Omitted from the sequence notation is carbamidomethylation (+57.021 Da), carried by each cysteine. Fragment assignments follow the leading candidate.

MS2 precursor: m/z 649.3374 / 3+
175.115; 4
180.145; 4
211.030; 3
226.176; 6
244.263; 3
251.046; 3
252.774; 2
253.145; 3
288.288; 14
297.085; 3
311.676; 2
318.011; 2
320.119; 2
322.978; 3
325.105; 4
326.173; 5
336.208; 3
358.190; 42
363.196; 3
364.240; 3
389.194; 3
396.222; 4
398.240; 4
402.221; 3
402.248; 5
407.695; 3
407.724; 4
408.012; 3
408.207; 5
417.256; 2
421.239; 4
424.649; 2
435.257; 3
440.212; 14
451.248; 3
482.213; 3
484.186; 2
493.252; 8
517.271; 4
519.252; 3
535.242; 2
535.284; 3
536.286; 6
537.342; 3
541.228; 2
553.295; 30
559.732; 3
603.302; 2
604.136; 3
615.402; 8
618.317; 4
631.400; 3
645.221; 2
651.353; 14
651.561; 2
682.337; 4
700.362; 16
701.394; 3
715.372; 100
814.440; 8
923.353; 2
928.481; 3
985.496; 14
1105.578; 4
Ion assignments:
402.248  y3
517.271  y4
618.317  y5
715.372  y6
358.190  y6^2+
814.440  y7
407.724  y7^2+
326.173  b3
440.212  b4
553.295  b5
700.362  b6
928.481  b8
985.496  b9
535.284  b5-H2O
398.240  int. GINI
Matches:
1) (+26.02)-EGINIFLDGFVPTDNLR - 90%
Protein's organism: Plasmodium falciparum; Order not fixed by the main ion series: E1-I3, L7-D8, N15-R17

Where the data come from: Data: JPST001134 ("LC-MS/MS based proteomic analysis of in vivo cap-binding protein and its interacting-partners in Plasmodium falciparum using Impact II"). Source species: Plasmodium falciparum 3D7. Conditions of this sample: strain: 3D7. The protease here was trypsin. Data were collected on impact II.